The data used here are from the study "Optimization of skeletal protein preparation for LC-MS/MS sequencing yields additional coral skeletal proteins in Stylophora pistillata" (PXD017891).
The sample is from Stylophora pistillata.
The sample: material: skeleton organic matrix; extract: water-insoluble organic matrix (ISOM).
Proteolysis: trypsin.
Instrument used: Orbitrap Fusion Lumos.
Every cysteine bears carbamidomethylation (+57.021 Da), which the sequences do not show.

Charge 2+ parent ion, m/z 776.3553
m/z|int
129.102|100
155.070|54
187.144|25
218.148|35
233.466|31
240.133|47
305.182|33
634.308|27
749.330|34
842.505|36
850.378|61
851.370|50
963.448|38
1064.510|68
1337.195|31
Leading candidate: DDEKTITDDDVSAK - high
Mods: none
Calculated monoisotopic mass: 1550.6948 Da
Error: +0.8 ppm
Bond coverage: 7 of 13
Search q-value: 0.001
From protein: Uncharacterized protein (AWC38_SpisGene4534, A0A2B4SQ90)
Observed mass: 1550.696 Da
Peaks accounted for: 129.102 is y1-H2O, 1064.510 is y10, 850.378 is y8, 963.448 is y9, 218.148 is y2, 749.330 is y7, 305.182 is y3, 634.308 is y6